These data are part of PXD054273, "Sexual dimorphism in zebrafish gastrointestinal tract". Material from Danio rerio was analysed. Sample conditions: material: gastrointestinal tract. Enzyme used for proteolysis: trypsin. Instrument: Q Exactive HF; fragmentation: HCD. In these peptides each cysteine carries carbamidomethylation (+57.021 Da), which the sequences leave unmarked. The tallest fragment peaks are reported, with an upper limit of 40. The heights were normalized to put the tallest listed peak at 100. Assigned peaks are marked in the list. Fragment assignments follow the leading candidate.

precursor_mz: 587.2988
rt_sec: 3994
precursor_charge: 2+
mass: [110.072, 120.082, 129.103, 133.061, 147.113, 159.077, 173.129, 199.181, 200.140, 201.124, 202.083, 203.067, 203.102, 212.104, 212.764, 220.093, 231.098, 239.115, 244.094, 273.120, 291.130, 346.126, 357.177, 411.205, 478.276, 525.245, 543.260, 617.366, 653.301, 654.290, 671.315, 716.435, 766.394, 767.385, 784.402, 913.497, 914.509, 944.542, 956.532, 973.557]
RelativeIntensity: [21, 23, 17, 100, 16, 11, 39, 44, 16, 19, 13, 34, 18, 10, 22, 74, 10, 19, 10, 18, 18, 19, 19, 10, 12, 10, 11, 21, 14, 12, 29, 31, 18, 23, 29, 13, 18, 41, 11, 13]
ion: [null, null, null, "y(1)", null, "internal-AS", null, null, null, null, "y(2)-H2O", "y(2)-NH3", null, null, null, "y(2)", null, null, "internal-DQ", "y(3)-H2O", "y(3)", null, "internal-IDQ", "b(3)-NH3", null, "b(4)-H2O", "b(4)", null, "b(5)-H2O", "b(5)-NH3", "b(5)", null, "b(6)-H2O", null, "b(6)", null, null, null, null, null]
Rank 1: QWIDQIVASN (prob. 99%)
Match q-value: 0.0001
From protein: chymotrypsin (ctrl, Q66HW9)
Position in protein: 252-261
Species: Danio rerio
Residues whose order the peaks leave open: Q1-D4
Another precursor seems to contribute: TEDIVSLIER, 2+, precursor 587.82. Ions: b(2) 231.098, b(3) 346.126, y(5) 617.366, y(6) 716.435, y(8) 944.542